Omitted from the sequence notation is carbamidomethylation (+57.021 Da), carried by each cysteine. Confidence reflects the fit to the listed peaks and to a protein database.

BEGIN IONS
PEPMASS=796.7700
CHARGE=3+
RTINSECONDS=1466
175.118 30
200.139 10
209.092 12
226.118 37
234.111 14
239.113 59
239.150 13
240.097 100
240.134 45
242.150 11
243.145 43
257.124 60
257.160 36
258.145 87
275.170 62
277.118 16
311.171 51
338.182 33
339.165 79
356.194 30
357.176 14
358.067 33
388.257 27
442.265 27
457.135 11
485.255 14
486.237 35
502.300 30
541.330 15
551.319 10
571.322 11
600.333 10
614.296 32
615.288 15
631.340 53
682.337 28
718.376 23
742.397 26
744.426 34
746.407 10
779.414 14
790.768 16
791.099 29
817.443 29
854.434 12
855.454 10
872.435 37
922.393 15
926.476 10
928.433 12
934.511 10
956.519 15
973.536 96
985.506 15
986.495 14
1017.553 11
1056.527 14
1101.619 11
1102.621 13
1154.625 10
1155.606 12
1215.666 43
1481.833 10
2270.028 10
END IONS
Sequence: QQVFEKELAVNKTQLENIQK with an M+1 precursor 90%
Calculated monoisotopic mass: 2386.2856 Da
Bond coverage: 10 of 19
Protein: Spectrin alpha chain, erythrocytic 1 (SPTA1, P02549)
Protein positions: 623-642
Precursor neutral mass: 2387.288 Da (M+1 peak)
Peak assignments: 275.17 (y2 +QK), 388.26 (y3 +I), 502.30 (y4 +N), 631.34 (y5 +E), 744.43 (y6 +L), 973.54 (y8 +TQ), 1101.62 (y9 +K), 551.32 (y9^2), 1215.67 (y10 +N), 257.12 (b2 +QQ), 356.19 (b3 +V), 257.16 (y2-18), 258.15 (y2-17), 855.45 (y7-17), 956.52 (y8-17), 1481.83 (y13-17), 239.11 (b2-18), 240.10 (b2-17), 338.18 (b3-18), 339.17 (b3-17), 485.26 (b4-18), 486.24 (b4-17), 614.30 (b5-18), 615.29 (b5-17), 742.40 (b6-18), 985.51 (b8-17), 1056.53 (b9-17), 1154.63 (b10-18), 1155.61 (b10-17), 934.51 (b16-18^2), 790.77 (prec-17^3), 242.15 (internal QL), 243.15 (internal NK), 277.12 (internal FE), 357.18 (internal LEN), 442.27 (internal KELA), 791.10 (prec-17^3 isotope), 1102.62 (y9 isotope)

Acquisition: Species: Homo sapiens. The protein sample was treated with trypsin for digestion. How were the ions fragmented? By HCD.